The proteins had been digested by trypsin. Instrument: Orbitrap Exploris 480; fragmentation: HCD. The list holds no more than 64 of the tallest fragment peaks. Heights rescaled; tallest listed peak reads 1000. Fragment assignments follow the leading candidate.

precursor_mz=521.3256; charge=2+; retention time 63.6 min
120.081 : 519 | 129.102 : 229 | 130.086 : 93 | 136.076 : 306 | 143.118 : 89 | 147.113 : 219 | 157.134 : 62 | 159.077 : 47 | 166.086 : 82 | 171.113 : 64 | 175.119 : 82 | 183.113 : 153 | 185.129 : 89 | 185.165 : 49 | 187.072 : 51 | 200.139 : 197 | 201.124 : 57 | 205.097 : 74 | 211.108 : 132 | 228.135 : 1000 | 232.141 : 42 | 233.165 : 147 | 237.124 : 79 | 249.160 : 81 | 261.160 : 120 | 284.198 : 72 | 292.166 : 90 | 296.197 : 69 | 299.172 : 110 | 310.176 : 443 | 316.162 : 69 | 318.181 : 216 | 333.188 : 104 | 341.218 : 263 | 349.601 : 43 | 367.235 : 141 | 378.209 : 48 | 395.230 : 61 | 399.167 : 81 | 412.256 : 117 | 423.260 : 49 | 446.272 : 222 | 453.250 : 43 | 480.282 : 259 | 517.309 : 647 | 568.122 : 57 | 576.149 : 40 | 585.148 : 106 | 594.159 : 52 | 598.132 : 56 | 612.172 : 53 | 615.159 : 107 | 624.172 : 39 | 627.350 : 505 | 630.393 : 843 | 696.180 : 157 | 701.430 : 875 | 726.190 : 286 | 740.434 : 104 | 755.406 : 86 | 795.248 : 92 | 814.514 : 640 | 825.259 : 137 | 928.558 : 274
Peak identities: 228.135 (b2) | 701.430 (y7) | 630.393 (y6) | 517.309 (y5) | 814.514 (y8) | 928.558 (y9) | 341.218 (b3) | 446.272 (y4) | 200.139 (a2) | 211.108 (b2-NH3) | 412.256 (b4) | 299.172 (internal NLA) | 333.188 (y3) | 185.129 (internal LA) | 175.119 (y1) | 316.162 (y3-NH3) | 157.134 (internal LA-CO) | 395.230 (b4-NH3) | 159.077 (internal TG) | 232.141 (y2)
Proposed sequence: INLALAITGR [0.99]
Mods: none; Order not fixed by the main ion series: none